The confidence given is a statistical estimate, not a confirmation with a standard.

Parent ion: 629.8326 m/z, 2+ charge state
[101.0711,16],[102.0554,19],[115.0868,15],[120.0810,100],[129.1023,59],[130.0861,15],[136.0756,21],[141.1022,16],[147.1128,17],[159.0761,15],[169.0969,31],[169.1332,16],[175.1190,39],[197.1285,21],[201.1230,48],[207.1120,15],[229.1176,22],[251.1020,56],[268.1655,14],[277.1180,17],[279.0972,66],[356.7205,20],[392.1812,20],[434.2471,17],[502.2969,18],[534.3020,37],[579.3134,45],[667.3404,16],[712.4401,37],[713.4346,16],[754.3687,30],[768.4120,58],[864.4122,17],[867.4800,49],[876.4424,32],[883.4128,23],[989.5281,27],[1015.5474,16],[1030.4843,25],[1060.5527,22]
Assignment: DYLVSLQHQR
Assignment confidence: strong
PTMs: none; Calculated monoisotopic mass: 1257.6466 Da; Precursor error: +3.2 ppm; Measured neutral mass: 1257.651 Da; Order not shown by the fragments: D1-Y2, S5-Q9
Explained peaks:
| m/z | ion |
|---|---|
| 101.07 | imm. Q |
| 136.08 | imm. Y |
| 175.12 | y1 |
| 251.10 | a2 |
| 279.10 | b2 |
| 392.18 | b3 |
| 434.25 | y7 2+ |
| 768.41 | y6 |
| 867.48 | y7 |

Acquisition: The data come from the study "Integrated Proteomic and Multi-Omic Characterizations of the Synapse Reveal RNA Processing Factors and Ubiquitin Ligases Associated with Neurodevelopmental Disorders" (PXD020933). Organisms in this study: Homo sapiens and Mus musculus. Sample conditions: material: fetal cortex; time: third trimester; extract: postsynaptic density fraction. Digest: trypsin. Data were collected with HCD fragmentation on Q Exactive.